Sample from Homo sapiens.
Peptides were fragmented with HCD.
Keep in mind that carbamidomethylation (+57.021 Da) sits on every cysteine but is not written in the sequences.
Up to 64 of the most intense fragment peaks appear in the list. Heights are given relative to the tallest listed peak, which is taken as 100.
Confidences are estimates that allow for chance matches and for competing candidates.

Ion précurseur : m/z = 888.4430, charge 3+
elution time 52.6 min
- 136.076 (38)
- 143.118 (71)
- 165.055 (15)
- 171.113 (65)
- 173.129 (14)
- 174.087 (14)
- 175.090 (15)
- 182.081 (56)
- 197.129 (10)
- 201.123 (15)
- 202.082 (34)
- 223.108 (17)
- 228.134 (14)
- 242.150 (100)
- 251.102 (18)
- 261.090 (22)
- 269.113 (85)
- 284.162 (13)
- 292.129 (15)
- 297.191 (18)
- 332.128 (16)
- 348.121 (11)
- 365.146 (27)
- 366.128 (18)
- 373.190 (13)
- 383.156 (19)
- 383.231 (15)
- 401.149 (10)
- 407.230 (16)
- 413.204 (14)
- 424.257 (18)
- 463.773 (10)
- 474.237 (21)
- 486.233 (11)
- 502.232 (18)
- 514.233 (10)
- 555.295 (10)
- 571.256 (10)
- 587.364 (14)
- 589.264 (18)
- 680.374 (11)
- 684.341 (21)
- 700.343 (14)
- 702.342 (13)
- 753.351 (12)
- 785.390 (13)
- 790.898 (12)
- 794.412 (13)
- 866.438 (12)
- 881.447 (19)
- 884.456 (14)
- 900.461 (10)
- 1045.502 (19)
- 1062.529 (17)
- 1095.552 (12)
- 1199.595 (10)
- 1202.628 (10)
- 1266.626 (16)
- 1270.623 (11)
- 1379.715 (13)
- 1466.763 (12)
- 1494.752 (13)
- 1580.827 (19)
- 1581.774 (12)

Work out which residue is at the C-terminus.
Y (tyrosine).

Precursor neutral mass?
2662.307 Da, i.e. (m/z − 1.00728) × 3.

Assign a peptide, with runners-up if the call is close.
GIAMESITVYQTVAHPGIQGNLNSY
Conf.: 0.99

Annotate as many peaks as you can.
182.081 [y1]; 269.113 [y2]; 383.156 [y3]; 1062.529 [y10]; 1199.595 [y11]; 1270.623 [y12]; 171.113 [b2]; 242.150 [b3]; 373.190 [b4]; 502.232 [b5]; 589.264 [b6]; 702.342 [b7]; 251.102 [y2-H2O]; 365.146 [y3-H2O]; 366.128 [y3-NH3]; 1045.502 [y10-NH3]; 1581.774 [y15-NH3]; 790.898 [y15-H2O^2+]; 571.256 [b6-H2O]; 684.341 [b7-H2O]; 785.390 [b8-H2O]; 884.456 [b9-H2O]; 143.118 [a2]; 474.237 [a5]; 173.129 [internal SI-CO]; 174.087 [internal NS-CO]; 201.123 [internal SI]; 202.082 [internal NS]; 228.134 [internal NL]; 261.090 [internal ME]; 292.129 [internal YQ]; 332.128 [internal AME]; 348.121 [internal MES]; 136.076 [imm Y]